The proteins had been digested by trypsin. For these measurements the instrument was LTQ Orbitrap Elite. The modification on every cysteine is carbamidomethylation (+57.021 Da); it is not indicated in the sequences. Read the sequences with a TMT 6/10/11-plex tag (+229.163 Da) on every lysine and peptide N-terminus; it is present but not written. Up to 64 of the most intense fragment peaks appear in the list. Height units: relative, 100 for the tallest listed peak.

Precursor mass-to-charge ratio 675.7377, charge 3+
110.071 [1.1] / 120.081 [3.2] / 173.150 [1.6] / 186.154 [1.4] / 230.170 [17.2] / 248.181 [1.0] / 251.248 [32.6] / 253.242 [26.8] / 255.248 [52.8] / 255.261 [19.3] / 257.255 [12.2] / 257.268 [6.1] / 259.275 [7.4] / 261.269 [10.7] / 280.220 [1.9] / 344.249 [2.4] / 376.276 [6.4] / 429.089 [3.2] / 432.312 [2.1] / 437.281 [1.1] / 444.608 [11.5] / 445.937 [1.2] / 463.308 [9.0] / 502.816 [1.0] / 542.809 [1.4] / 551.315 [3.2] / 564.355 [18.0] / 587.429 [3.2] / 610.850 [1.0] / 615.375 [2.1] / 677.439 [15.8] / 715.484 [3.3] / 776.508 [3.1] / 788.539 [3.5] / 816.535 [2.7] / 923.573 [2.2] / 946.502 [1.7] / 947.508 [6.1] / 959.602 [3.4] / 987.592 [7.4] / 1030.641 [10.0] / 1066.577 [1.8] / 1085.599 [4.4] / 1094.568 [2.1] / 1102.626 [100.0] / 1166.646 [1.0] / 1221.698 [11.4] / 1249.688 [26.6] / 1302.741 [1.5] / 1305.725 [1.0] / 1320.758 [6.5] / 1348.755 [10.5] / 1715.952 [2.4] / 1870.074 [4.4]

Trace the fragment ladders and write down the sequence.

Neutral precursor mass: 2024.191 Da, from m/z 675.7377 at charge 3+.

For the y series, read from the C-terminus and start from water plus a proton (19.018):
y1 376.276: +357.258 = K(+229.16)
y2 463.308: +87.032 = S
y3 564.355: +101.047 = T
y4 677.439: +113.084 = L/I
y5 776.508: +99.069 = V
y6 923.573: +147.065 = F
The whole peptide (MH+) lies 1101.63 above the last y ion, matching a stretch that the mass alone does not identify

b ions, from the N-terminus, starting at a proton (1.007):
b1 587.429: +586.422 = K(+229.16) with the terminal +229.16
b2 715.484: +128.055 = Q
b3 816.535: +101.051 = T
b5 987.592: +171.057 = possibly G + N
b6 1102.626: +115.034 = D
b7 1249.688: +147.062 = F
b8 1348.755: +99.067 = V

Sequence with mass gaps: KQT[171.057 Da]DFVLTSK. L is written for L/I.

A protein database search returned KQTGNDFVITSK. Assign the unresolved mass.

Gap 171.057 -> GN (171.064)
Calculated mass 2024.187 Da; observed 2024.191 Da.

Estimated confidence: 0.99
Labelled peaks: 1102.626: b6, 1249.688: b7, 564.355: y3, 230.170: tag ion, 677.439: y4, 1221.698: a7, 1348.755: b8, 463.308: y2, 987.592: b5, 376.276: y1, 1085.599: b6-NH3, 788.539: a3, 959.602: a5, 715.484: b2, 120.081: imm(F), 587.429: b1, 776.508: y5, 816.535: b3, 923.573: y6, 542.809: b6-H2O++, 437.281: b4++